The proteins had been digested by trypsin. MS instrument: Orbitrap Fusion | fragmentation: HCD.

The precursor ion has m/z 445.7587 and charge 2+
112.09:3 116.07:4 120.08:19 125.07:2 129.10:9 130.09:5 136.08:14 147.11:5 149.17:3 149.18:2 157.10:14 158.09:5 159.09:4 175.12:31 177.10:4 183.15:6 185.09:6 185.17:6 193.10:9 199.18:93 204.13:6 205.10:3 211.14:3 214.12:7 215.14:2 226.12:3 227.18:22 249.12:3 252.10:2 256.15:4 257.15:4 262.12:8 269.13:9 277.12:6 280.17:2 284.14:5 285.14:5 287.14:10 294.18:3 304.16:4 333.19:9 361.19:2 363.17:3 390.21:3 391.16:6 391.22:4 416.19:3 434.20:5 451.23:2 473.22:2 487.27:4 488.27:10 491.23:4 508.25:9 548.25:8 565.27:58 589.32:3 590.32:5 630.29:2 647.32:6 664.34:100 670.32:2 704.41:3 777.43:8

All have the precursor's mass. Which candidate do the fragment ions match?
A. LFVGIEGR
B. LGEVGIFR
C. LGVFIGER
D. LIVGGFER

D

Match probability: 99%
Peak labels: 112.09 -> immonium R-NH3; 120.08 -> immonium F; 129.10 -> int(VG-CO); 157.10 -> int(VG); 158.09 -> y1-NH3; 175.12 -> y1; 177.10 -> int(GF-CO); 199.18 -> a2; 205.10 -> int(GF); 214.12 -> int(VGG); 227.18 -> b2; 249.12 -> int(FE-CO); 262.12 -> int(GGF); 277.12 -> int(FE); 287.14 -> y2-NH3; 304.16 -> y2; 361.19 -> int(VGGF); 391.16 -> int(GGFE); 434.20 -> y3-NH3; 451.23 -> y3; 491.23 -> y4-NH3; 508.25 -> y4; 548.25 -> y5-NH3; 565.27 -> y5; 647.32 -> y6-NH3; 664.34 -> y6; 777.43 -> y7